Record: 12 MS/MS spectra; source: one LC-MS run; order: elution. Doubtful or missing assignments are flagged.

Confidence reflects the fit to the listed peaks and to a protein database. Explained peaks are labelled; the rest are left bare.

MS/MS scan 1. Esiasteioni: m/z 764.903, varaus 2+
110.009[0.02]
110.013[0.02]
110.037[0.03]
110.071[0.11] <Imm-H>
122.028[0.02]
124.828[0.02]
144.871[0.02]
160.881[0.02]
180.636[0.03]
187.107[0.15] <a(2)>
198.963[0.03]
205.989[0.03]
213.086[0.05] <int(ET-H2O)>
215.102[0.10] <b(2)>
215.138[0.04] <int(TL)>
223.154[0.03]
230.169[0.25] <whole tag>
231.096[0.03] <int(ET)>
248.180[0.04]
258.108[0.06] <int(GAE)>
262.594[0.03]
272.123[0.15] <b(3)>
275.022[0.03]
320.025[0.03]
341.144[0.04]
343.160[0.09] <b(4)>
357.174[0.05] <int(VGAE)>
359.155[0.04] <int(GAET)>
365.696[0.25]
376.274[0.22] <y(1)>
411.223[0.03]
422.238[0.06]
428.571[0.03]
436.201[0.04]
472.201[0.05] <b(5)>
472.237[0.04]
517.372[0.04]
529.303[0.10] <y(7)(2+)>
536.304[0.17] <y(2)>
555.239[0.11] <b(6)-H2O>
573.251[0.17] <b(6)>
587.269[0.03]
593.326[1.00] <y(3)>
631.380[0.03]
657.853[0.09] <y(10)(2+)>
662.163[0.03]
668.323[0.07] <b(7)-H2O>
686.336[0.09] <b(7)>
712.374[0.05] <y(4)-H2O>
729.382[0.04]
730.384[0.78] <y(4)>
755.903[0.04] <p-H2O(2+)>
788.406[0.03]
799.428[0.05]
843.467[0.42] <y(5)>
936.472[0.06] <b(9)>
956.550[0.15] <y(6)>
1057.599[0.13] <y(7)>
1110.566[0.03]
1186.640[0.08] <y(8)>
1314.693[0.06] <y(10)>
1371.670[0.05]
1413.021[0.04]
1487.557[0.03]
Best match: DVGAETLLHGC[Carbamidomethyl]K[TMT6plex] [firm, 99%]
Molecular formula: C62[13C]4H110N17[15N]O21S
Measured neutral mass: 1527.791 Da
Stretches of unproven order: D1-V2

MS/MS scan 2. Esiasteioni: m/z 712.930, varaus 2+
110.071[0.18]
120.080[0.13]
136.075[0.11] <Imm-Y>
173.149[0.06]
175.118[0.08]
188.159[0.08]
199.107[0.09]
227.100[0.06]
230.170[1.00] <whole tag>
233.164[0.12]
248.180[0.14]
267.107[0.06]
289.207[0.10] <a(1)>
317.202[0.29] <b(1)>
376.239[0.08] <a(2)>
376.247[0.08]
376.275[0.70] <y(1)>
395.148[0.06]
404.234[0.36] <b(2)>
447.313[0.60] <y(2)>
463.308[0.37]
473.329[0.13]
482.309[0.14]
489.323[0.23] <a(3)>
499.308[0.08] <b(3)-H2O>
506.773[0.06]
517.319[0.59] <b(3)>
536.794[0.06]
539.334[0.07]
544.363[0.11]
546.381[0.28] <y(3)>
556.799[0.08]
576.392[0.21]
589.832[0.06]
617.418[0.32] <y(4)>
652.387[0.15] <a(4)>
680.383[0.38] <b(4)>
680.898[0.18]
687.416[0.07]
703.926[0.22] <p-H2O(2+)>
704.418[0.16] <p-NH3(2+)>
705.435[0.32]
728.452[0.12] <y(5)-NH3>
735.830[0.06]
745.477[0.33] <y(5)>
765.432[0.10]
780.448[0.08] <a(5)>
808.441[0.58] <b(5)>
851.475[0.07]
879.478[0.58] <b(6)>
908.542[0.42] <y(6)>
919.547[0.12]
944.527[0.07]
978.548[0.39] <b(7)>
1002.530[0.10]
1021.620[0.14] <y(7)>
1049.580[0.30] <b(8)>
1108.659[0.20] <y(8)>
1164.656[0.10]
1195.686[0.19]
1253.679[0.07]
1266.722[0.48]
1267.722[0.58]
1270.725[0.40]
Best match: [TMT6plex]-SSLYQAVAK[TMT6plex] [firm, 99%]
Molecular formula: C59[13C]8H111N13[15N]2O18
Measured neutral mass: 1423.845 Da
Stretches of unproven order: none

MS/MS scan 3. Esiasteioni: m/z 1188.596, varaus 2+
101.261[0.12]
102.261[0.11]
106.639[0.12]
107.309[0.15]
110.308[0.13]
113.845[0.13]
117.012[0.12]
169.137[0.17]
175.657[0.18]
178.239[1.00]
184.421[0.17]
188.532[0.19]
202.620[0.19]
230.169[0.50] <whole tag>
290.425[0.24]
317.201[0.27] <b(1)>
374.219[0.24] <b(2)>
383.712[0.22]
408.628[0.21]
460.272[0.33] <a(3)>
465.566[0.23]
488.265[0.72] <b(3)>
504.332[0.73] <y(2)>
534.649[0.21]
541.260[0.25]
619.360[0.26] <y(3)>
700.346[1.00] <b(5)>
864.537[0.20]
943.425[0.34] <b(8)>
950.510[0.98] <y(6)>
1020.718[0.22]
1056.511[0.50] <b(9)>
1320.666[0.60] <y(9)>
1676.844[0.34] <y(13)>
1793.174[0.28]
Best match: [TMT6plex]-SGNPN[Deamidated]GEGLPSWPAYDQK[TMT6plex] [firm, 98%]
Molecular formula: C100[13C]8H160N24[15N]2O34
Measured neutral mass: 2375.177 Da
Stretches of unproven order: P4-N5, G6-G8, P10-W12, P13-Y15, Q17-K18

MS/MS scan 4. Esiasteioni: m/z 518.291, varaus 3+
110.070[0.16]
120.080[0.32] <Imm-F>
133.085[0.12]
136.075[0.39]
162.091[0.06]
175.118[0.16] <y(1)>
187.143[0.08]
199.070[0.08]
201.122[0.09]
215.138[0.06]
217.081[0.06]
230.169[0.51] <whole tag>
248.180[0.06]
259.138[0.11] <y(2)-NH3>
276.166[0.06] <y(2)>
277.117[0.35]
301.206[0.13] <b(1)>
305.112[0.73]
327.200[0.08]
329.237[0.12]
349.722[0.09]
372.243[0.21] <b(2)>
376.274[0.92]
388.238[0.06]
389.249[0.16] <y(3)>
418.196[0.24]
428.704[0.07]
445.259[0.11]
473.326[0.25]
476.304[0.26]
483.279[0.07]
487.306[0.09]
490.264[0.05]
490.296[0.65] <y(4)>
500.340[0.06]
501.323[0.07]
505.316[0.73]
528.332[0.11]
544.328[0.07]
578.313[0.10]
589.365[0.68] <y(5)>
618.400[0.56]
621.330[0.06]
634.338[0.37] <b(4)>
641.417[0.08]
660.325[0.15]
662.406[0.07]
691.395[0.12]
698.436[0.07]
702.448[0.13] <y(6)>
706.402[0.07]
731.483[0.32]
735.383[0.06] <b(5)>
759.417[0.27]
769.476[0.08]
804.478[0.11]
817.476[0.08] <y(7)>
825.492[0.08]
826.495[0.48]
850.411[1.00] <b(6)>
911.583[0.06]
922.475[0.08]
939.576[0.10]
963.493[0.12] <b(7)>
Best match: [TMT6plex]-AAFDTDIVTLTR as its M+1 isotope [firm, 99%]
Molecular formula: C66[13C]4H115N16[15N]O22
Measured neutral mass: 1551.851 Da (M+1 peak)
Stretches of unproven order: F3-D4

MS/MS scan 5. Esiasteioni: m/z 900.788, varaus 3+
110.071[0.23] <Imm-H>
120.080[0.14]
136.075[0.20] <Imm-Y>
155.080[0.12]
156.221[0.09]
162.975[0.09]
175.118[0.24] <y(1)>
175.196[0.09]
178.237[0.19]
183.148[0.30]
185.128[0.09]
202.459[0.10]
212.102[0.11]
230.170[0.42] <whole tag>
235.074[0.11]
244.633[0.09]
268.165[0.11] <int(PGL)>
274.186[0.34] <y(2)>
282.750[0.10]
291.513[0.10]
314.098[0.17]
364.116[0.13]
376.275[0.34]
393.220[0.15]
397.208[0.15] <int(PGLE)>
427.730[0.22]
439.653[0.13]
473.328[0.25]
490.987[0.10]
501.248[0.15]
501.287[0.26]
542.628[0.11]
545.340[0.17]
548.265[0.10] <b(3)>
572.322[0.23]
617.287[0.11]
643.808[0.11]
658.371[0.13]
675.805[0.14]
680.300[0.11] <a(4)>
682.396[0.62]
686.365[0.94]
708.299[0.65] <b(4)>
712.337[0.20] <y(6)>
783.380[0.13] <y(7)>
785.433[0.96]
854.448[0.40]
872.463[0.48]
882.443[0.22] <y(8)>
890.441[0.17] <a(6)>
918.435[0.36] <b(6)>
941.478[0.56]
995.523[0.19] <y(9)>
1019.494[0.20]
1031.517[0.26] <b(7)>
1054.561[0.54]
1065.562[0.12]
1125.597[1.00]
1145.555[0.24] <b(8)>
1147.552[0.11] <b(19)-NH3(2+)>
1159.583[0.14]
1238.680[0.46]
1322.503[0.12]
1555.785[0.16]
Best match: [TMT6plex]-GC[Carbamidomethyl]TC[Carbamidomethyl]PILNPGLEYLVAGHEDVR as its M+1 isotope [firm, 99%]
Molecular formula: C114[13C]4H188N31[15N]O36S2
Measured neutral mass: 2699.342 Da (M+1 peak)
Stretches of unproven order: G1-T3, P5-I6, P9-Y13, G17-D20

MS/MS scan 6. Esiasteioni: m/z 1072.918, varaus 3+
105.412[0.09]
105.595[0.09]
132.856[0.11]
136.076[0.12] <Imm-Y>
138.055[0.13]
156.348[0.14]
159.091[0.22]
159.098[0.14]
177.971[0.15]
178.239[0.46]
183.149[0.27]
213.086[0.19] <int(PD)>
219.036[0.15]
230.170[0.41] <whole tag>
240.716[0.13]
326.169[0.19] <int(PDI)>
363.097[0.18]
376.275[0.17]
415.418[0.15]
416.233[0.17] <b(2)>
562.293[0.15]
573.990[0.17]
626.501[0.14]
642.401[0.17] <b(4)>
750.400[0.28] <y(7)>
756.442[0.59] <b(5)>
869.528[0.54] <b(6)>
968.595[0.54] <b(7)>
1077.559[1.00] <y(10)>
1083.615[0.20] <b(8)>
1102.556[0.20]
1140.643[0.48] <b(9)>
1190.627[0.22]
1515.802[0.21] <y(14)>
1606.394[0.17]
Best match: [TMT6plex]-ADIINIVN[Deamidated]GPITYSPDILPMVGPHQGVR [good, 90%]
Molecular formula: C142[13C]4H235N36[15N]O42S
Measured neutral mass: 3215.732 Da
Stretches of unproven order: A1-D2, P10-S14, P15-L18, P19-V21, G22-R28

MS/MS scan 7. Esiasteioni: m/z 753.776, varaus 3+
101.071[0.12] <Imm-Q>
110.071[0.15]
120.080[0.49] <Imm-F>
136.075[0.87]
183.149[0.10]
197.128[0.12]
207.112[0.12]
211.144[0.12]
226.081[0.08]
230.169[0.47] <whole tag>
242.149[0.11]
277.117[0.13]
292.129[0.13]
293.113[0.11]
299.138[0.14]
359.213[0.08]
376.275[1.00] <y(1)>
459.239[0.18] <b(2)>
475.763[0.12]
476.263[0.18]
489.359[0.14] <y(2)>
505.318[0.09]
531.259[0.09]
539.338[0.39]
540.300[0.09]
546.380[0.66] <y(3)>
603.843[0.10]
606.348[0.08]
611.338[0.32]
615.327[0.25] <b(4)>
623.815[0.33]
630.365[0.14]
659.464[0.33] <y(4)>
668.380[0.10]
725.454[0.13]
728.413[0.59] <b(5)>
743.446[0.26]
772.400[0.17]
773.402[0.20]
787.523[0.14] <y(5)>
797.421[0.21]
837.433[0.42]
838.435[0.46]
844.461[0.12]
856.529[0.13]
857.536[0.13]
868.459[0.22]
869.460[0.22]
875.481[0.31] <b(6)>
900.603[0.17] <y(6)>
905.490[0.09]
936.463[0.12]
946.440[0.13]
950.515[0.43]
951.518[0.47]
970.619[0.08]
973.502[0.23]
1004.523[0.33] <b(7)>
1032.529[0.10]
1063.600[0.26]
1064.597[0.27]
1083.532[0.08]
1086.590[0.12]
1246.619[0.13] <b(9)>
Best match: [TMT6plex]-NN[Deamidated]GVLFENQLLQIGLK[TMT6plex] [good, 85%] / [TMT6plex]-N[Deamidated]NGVLFENQLLQIGLK[TMT6plex] [speculative, 15%]
Molecular formula: C97[13C]8H173N23[15N]2O29
Measured neutral mass: 2258.306 Da
Stretches of unproven order: N1-N2, G3-V4, N8-Q9

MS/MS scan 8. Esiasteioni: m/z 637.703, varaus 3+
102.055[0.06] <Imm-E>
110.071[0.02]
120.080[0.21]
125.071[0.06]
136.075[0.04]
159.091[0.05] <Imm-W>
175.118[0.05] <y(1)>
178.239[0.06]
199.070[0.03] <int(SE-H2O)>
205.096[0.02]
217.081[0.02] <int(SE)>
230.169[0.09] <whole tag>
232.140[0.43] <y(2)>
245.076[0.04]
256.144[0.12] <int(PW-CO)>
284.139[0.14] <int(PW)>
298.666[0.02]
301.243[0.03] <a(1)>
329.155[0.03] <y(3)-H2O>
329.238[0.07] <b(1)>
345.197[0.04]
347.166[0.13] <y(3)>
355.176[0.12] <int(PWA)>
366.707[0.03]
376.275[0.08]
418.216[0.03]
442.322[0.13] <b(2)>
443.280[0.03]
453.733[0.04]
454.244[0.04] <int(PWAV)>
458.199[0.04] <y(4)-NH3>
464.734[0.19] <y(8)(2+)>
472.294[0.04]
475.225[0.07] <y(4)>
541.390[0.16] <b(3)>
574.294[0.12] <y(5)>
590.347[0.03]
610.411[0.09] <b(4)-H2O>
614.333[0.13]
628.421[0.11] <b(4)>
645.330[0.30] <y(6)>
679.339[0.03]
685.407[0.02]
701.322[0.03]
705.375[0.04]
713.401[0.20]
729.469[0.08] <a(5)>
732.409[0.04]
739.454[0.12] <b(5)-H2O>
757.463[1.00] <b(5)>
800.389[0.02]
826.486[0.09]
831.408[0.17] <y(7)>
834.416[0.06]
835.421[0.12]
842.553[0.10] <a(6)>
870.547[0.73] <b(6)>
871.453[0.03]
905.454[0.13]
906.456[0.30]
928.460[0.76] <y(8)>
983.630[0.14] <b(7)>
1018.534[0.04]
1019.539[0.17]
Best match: [TMT6plex]-VLVSELIPWAVQN[Deamidated]GR [firm, 99%]
Molecular formula: C85[13C]4H144N21[15N]O24
Measured neutral mass: 1910.087 Da
Stretches of unproven order: none

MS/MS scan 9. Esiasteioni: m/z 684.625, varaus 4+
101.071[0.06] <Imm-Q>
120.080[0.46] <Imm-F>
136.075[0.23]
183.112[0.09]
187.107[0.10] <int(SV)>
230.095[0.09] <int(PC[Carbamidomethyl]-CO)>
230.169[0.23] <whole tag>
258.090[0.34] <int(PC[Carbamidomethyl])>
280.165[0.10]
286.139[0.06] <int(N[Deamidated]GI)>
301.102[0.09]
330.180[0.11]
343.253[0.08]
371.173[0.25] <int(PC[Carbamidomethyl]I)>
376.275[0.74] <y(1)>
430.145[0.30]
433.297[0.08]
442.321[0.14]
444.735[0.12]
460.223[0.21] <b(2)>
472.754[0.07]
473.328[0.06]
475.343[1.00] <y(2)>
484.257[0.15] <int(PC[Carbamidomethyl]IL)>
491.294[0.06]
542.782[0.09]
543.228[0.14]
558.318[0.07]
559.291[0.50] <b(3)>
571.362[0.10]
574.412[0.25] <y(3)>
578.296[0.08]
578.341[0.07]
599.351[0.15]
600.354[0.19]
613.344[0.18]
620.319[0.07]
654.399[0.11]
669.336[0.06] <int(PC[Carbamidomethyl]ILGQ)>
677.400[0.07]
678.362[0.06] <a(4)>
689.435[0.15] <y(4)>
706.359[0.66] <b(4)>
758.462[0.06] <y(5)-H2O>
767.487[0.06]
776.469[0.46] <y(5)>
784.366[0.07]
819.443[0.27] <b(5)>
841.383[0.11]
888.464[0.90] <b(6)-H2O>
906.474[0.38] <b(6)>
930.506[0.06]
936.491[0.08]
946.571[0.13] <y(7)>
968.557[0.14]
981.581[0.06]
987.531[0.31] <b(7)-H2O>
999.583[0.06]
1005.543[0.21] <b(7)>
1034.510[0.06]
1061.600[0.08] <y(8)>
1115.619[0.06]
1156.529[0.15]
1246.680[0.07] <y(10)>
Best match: [TMT6plex]-DDVFLSVPC[Carbamidomethyl]ILGQN[Deamidated]GISDVVK[TMT6plex] as its M+1 isotope [good, 90%]
Molecular formula: C116[13C]8H202N26[15N]2O38S
Measured neutral mass: 2734.471 Da (M+1 peak)
Stretches of unproven order: D1-D2, P8-L11, G12-Q13, G15-I16

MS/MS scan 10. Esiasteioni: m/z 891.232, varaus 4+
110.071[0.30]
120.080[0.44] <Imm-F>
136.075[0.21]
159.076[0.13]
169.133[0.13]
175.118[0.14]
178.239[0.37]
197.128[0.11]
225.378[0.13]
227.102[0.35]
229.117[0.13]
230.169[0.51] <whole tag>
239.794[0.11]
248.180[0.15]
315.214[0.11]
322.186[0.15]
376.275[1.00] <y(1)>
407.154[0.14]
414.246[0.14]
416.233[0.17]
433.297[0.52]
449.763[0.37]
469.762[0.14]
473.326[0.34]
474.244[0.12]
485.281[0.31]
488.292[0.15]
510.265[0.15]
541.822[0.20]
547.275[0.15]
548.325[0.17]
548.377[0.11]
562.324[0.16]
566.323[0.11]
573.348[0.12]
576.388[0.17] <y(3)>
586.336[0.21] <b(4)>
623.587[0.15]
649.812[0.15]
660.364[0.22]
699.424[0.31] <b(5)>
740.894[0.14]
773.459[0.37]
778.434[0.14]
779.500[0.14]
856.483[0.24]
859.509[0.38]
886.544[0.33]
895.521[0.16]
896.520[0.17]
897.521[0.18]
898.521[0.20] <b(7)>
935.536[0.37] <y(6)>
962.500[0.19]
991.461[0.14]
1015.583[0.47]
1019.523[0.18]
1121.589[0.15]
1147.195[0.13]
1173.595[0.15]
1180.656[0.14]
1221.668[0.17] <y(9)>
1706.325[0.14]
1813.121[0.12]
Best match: [TMT6plex]-TSPAIQAAIDLTAGAAGGTAC[Carbamidomethyl]VLTGQPFDTVK[TMT6plex] as its M+1 isotope [tentative, 60%]
Measured neutral mass: 3560.899 Da (M+1 peak)

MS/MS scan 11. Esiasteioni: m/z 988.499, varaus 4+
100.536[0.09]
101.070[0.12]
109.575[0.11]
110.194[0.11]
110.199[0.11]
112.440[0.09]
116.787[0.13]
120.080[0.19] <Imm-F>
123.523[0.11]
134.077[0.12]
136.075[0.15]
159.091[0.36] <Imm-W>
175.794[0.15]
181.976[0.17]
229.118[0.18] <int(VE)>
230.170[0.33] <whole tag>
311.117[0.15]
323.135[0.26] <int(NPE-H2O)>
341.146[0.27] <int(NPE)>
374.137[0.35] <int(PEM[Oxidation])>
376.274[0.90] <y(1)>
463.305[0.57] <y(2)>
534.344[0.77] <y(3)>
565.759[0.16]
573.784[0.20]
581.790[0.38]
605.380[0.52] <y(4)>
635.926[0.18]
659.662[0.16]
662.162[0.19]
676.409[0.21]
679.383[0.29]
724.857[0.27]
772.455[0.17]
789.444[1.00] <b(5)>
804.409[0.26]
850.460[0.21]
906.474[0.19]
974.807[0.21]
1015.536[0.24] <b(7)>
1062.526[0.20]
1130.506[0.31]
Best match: [TMT6plex]-FALNNPEM[Oxidation]VEGLVLINVNPC[Carbamidomethyl]AEGWMDWAASK[TMT6plex] as its M+1 isotope [tentative, 50%] / [TMT6plex]-FALNNPEMVEGLVLINVNPC[Carbamidomethyl]AEGWM[Oxidation]DWAASK[TMT6plex] as its M+1 isotope [speculative, 5%]
Measured neutral mass: 3949.967 Da (M+1 peak)

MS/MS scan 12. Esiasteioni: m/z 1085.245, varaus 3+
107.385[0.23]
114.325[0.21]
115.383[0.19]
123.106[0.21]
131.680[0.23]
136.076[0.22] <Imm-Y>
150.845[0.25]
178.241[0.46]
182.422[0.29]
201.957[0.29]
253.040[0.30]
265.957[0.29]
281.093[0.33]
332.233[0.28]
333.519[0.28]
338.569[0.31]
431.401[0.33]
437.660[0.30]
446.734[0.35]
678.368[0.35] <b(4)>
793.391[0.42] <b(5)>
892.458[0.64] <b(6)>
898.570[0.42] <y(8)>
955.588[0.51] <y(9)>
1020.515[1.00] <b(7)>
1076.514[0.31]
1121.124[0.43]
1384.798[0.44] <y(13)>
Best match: [TMT6plex]-YAVDDVQYADEIASVLTSQGPSVLLTLR as its M+1 isotope [good, 90%]
Molecular formula: C142[13C]4H235N34[15N]O48
Measured neutral mass: 3252.713 Da (M+1 peak)
Stretches of unproven order: Y1-D4, Y8-V15, L16-Q19, P21-R28

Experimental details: Derived from Felis catus. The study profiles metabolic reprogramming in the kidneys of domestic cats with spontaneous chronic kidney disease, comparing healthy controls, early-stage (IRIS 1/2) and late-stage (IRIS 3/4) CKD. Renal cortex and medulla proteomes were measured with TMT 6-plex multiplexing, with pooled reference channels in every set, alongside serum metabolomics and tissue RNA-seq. Sample conditions: material: kidney cortex. Enzymatic digestion was performed using trypsin. Recorded on Orbitrap Fusion Lumos.